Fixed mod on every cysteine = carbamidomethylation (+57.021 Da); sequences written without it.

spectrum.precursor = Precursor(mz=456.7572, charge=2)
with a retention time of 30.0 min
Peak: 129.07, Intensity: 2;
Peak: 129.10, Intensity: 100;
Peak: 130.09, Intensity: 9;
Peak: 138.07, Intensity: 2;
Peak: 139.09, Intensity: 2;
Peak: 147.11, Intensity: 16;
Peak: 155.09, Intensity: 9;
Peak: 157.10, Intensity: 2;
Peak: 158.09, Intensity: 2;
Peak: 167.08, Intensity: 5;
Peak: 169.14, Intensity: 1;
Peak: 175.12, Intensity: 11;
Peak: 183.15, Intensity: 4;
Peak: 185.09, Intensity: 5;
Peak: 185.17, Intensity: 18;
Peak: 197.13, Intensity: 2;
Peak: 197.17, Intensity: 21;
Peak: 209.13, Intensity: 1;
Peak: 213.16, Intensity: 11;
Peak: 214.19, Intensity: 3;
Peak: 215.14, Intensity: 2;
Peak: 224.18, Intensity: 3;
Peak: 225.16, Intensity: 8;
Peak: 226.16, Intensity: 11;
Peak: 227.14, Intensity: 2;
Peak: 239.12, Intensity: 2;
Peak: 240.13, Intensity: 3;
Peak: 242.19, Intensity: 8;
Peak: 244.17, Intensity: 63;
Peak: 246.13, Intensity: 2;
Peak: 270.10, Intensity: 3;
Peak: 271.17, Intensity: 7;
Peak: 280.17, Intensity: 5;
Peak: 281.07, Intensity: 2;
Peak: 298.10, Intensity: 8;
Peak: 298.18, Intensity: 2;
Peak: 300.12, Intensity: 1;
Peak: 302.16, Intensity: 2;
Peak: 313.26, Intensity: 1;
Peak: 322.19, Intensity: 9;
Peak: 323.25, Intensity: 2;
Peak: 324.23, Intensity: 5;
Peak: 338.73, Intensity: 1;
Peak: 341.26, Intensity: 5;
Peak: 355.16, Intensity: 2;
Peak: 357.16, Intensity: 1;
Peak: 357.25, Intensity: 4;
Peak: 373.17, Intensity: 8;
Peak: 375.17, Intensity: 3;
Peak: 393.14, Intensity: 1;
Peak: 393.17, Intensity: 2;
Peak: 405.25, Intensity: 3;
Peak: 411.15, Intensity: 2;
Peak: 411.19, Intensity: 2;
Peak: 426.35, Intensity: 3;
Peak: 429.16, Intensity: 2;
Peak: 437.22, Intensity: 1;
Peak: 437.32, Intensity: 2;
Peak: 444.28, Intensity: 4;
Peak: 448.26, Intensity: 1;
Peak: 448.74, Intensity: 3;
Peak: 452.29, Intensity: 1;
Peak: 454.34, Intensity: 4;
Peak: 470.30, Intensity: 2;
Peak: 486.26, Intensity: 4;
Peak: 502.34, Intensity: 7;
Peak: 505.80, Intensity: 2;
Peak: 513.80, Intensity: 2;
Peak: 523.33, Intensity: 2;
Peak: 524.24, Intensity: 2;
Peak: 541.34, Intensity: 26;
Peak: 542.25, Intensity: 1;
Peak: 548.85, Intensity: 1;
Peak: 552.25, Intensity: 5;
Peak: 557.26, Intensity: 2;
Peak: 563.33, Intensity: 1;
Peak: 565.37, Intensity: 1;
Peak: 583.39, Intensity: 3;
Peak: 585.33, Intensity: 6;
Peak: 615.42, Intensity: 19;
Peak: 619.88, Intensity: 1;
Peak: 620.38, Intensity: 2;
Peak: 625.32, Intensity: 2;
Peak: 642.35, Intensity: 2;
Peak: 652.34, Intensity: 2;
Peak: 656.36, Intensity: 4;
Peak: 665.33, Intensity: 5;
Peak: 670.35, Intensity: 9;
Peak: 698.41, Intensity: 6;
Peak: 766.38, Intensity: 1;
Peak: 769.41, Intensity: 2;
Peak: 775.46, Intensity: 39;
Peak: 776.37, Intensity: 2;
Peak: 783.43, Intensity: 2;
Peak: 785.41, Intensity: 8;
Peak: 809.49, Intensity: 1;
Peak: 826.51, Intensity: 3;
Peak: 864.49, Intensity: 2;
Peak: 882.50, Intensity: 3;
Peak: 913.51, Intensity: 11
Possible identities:
1. HCITLLR (prob. 95%)
Modifications: only the fixed ones
Calculated mass: 911.5011 Da
Mass error: -1.4 ppm
Explained intensity: 15%
Observed mass: 911.500 Da
Order taken from the database: T4-L5
Fragment ions: 775.46 = y6; 615.42 = y5; 175.12 = y1; 298.10 = b2; 502.34 = y4; 270.10 = a2; 411.19 = b3; 158.09 = y1-NH3; 625.32 = b5; 393.17 = b3-H2O

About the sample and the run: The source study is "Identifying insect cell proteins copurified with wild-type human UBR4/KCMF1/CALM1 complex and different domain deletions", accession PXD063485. Species: Trichoplusia ni. Sample conditions: strain: High Five cells; material: purified recombinant human UBR4/KCMF1/CALM1 complex with copurified insect proteins; extract: HisTrap affinity and size-exclusion purification. Proteolysis was carried out with trypsin. Instrument used: Orbitrap Exploris 480. Fragmentation used: HCD.